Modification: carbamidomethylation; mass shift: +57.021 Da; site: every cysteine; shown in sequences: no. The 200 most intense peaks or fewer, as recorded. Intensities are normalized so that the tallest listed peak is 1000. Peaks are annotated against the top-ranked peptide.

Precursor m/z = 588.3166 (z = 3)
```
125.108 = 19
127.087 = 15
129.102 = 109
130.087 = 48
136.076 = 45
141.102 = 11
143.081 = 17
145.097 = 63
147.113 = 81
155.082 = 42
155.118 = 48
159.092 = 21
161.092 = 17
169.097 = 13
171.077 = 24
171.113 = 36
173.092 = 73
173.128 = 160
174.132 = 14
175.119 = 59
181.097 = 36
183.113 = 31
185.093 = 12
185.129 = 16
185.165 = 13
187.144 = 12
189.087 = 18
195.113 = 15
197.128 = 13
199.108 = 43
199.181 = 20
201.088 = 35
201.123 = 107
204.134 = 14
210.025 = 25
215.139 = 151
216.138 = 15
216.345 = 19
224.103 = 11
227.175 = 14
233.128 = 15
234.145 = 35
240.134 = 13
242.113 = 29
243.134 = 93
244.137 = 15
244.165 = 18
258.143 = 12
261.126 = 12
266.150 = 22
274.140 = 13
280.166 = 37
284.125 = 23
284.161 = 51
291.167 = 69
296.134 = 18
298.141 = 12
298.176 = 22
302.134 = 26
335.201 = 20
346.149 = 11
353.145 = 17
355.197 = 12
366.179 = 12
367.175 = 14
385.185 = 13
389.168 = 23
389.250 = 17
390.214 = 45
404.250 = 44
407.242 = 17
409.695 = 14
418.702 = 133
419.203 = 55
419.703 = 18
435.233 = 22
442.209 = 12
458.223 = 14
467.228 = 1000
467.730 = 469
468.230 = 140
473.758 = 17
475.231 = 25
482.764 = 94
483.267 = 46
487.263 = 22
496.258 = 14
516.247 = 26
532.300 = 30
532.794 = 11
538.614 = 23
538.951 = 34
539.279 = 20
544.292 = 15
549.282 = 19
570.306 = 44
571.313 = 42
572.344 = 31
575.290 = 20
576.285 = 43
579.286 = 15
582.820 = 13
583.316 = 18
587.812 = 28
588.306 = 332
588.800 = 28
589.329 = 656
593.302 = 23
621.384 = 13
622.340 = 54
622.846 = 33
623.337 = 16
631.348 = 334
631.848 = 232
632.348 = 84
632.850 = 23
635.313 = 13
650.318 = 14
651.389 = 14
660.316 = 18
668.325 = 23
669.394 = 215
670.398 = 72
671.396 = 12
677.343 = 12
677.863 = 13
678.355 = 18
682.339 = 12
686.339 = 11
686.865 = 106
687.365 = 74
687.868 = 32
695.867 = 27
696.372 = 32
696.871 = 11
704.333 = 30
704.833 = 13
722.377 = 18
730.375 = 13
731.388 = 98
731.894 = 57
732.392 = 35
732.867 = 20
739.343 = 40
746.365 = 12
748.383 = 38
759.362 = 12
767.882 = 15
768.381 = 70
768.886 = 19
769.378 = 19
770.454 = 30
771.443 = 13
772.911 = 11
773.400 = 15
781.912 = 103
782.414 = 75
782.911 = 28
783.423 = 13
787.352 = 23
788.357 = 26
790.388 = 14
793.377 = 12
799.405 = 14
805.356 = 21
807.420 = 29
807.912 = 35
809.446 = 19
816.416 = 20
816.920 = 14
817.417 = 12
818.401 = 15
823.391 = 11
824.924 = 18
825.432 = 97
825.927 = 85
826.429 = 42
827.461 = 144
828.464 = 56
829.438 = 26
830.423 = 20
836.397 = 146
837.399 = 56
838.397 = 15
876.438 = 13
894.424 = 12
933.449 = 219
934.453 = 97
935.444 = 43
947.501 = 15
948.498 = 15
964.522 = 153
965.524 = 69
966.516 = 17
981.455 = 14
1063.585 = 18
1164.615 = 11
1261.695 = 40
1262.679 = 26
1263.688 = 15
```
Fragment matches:
- y1 +K, 147.113
- y2 +S, 234.145
- y3 +G, 291.167
- y4 +L, 404.250
- y6 +PA, 572.344
- y7 +P, 669.394
- y7^2+, 335.201
- y9 +GT, 827.461
- y10 +H, 964.522
- y10^2+, 482.764
- y11 +V, 1063.585
- y11^2+, 532.300
- y12^2+ +T, 582.820
- y13 +P, 1261.695
- y13^2+, 631.348
- y14^2+ +E, 695.867
- y15^2+ +A, 731.388
- y16^2+ +T, 781.912
- y17^2+ +S, 825.432
- b2 +LS, 201.123
- y1-H2O, 129.102
- y1-NH3, 130.087
- y2-H2O, 216.138
- y3-NH3, 274.140
- y7-H2O, 651.389
- y9-H2O, 809.446
- y10-NH3, 947.501
- y10-H2O^2+, 473.758
- y13-H2O^2+, 622.340
- y14-H2O^2+, 686.865
- y15-H2O^2+, 722.377
- y16-H2O^2+, 772.911
- y16-NH3^2+, 773.400
- y17-H2O^2+, 816.416
- b2-H2O, 183.113
- b3-H2O, 284.161
- b4-H2O, 355.197
- b7-H2O, 682.339
- a2, 173.128
- internal LGS-H2O, 240.134
- internal LGS, 258.143
- internal PPA, 266.150
- internal PTV-H2O, 280.166
- internal TAE-H2O, 284.125
- internal HGT, 296.134
- internal AEP, 298.141
- internal PTV, 298.176
- internal TAE, 302.134
- internal STAE, 389.168
- internal PTVH, 435.233
- internal PTVHGT, 593.302
- a2 13C, 174.132
- y10^2+ 13C, 483.267
- y13-H2O^2+ 13C, 622.846
- y13^2+ 13C, 631.848
- y13^2+ 13C2, 632.348
- y13^2+ 13C3, 632.850
- y7 13C, 670.398
- y7 13C2, 671.396
- y14-H2O^2+ 13C, 687.365
- y14-H2O^2+ 13C2, 687.868
- y14^2+ 13C, 696.372
- y14^2+ 13C2, 696.871
- y15^2+ 13C, 731.894
- y15^2+ 13C2, 732.392
- y16^2+ 13C, 782.414
- y16^2+ 13C2, 782.911
- y17-H2O^2+ 13C, 816.920
- y17-H2O^2+ 13C2, 817.417
- y17^2+ 13C, 825.927
- y17^2+ 13C2, 826.429
- y9 13C, 828.464
- y10-NH3 13C, 948.498
- y10 13C, 965.524
Candidates, best first:
1. LSTAEPTVHGTPPALGSK (near certain, 99%)
Chemical formula: C77H127N21O26
Mass error: +1.1 ppm
Backbone bonds with an ion: 15 of 17
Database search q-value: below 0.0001
Neutral mass: 1761.928 Da

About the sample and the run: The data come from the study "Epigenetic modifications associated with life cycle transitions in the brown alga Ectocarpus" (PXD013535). Sample organism: Ectocarpus siliculosus. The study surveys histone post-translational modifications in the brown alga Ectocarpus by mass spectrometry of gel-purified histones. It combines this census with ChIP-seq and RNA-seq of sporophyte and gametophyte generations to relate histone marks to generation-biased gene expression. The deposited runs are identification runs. The sample: strain: Ec32; material: histones from isolated nuclei; extract: acid-extracted histones, SDS-PAGE gel band, protease digest. Peptides were generated by digestion with trypsin. Fragmentation by HCD; spectra measured on Q Exactive HF-X.